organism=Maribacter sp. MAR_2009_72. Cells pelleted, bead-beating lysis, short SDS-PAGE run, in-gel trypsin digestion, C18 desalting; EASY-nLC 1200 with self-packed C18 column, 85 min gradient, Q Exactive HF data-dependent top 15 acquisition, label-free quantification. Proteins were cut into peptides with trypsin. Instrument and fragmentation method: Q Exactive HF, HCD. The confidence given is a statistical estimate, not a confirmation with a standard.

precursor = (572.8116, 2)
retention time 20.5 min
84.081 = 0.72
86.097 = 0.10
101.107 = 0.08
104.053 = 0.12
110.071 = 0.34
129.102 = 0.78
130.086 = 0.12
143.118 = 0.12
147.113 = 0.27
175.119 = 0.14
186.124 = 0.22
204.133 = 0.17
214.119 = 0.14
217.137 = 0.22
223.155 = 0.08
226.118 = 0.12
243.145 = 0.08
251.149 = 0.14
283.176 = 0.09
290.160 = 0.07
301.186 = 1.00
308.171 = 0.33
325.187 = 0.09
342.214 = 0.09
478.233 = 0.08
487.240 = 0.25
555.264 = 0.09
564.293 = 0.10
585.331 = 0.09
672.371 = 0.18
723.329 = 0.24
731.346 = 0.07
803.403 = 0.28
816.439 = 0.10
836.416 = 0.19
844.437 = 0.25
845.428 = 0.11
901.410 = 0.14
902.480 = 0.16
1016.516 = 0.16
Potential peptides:
  KNVMSGGGLPGK (confidence 99%)
PTMs: none; Formula: C48H85N15O15S; Error: +1.4 ppm; Intensity explained: 69%; Precursor neutral mass: 1143.609 Da; Order not shown by the fragments: none
Fragment matches:
84.08 → imm. K-NH3
86.10 → imm. L/I
101.11 → a_1
104.05 → imm. M
129.10 → y_1-H2O
130.09 → y_1-NH3
147.11 → y_1
186.12 → y_2-H2O
204.13 → y_2
214.12 → internal NV
226.12 → b_2-NH3
243.15 → b_2
283.18 → y_3-H2O
301.19 → y_3
325.19 → b_3-NH3
342.21 → b_3
564.29 → p-NH3²⁺
585.33 → y_7
672.37 → y_8
731.35 → b_8
803.40 → y_9
816.44 → a_9
844.44 → b_9
902.48 → y_10
1016.52 → y_11